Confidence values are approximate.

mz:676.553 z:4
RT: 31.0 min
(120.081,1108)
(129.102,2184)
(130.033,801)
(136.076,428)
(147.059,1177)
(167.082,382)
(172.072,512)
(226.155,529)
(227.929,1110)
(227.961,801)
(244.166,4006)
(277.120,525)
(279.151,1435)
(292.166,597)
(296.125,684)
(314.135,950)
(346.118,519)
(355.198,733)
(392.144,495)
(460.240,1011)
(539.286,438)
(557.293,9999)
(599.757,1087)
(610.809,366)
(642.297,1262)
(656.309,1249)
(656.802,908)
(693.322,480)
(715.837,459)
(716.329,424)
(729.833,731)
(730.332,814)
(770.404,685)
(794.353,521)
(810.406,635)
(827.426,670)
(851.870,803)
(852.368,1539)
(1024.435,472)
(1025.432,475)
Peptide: YKDSAQKDDM[+15.9949]IFEDC[+71.0371]GNVPSEPK
Estimated confidence: 0.90
Mods: oxidation on M10 and propionamide on C15
Share of listed intensity explained: 78%
Bonds covered: 11 of 22
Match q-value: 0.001
Protein match: Sodium/potassium-transporting ATPase subunit beta-1 (Atp1b1, P14094)
Residues: 112-134
Protein's organism: Mus musculus
Residues whose order the peaks leave open: Y1-K2, D3-Q6, K7-M10, I11-F12, N17-V18, S20-E21, P22-K23
Assignments: [(557.293, "y5"), (244.166, "y2"), (129.102, "y1-H2O"), (852.368, "b14²⁺ isotope"), (279.151, "y5²⁺"), (120.081, "immonium F"), (599.757, "b10²⁺"), (460.240, "y4"), (314.135, "int. PSE"), (730.332, "b12²⁺ isotope"), (851.870, "b14²⁺"), (355.198, "y3-H2O"), (729.833, "b12²⁺"), (770.404, "y7"), (296.125, "int. PSE-H2O"), (827.426, "y8"), (810.406, "y8-NH3"), (292.166, "b2"), (226.155, "y2-H2O"), (277.120, "int. FE"), (794.353, "b13²⁺"), (346.118, "int. C[+71.0371]GN"), (172.072, "int. GN"), (392.144, "int. FED"), (693.322, "b6"), (539.286, "y5-H2O"), (136.076, "immonium Y")]

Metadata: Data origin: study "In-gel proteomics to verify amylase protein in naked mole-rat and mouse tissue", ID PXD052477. The study's record names Mus musculus and Heterocephalus glaber. Sample conditions: extract: in-gel tryptic digest. Enzyme: trypsin. MS2 spectra: HCD, acquired on Orbitrap Exploris 480.